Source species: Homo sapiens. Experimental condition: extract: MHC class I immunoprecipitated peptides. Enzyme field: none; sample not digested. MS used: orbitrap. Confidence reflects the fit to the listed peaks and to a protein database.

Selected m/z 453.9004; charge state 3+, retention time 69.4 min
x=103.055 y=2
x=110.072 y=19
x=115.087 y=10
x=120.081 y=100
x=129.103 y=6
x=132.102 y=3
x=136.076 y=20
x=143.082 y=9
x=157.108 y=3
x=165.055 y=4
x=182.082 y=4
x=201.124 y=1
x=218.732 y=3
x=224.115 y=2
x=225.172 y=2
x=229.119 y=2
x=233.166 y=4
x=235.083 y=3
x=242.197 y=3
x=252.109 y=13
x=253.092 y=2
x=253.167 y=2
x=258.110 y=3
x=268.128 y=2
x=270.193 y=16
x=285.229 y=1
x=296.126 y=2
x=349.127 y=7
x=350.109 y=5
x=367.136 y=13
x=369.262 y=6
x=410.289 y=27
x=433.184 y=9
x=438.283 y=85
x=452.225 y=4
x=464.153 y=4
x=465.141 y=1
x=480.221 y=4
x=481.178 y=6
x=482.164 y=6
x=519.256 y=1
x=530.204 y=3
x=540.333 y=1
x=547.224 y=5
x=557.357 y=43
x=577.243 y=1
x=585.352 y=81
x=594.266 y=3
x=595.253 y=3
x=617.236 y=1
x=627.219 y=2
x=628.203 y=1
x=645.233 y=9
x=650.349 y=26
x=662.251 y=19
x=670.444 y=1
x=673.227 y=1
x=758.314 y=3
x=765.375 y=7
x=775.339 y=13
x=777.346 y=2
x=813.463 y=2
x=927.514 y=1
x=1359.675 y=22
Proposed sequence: RLPAFLDNHNY - confident
Explained intensity: 79%
Cleavages seen: 8 of 10
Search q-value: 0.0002
Protein match: Ubiquitin carboxyl-terminal hydrolase BAP1 (BAP1, Q92560)
Position in protein: 356-366
Neutral mass: 1358.679 Da
Fragment ions:
* 110.072 = imm H
* 120.081 = imm F
* 136.076 = imm Y
* 182.082 = y1+
* 201.124 = internal LD-CO
* 224.115 = internal NH-CO
* 229.119 = internal LD
* 242.197 = a2+
* 252.109 = internal NH
* 253.167 = b2-NH3+
* 270.193 = b2+
* 296.126 = y2+
* 367.136 = internal DNH
* 410.289 = a4+
* 433.184 = y3+
* 438.283 = b4+
* 480.221 = internal LDNH
* 481.178 = internal DNHN
* 530.204 = y4-NH3+
* 547.224 = y4+
* 557.357 = a5+
* 585.352 = b5+
* 645.233 = y5-NH3+
* 662.251 = y5+
* 758.314 = y6-NH3+
* 775.339 = y6+
* 813.463 = b7+
* 927.514 = b8+
* 1359.675 = prec+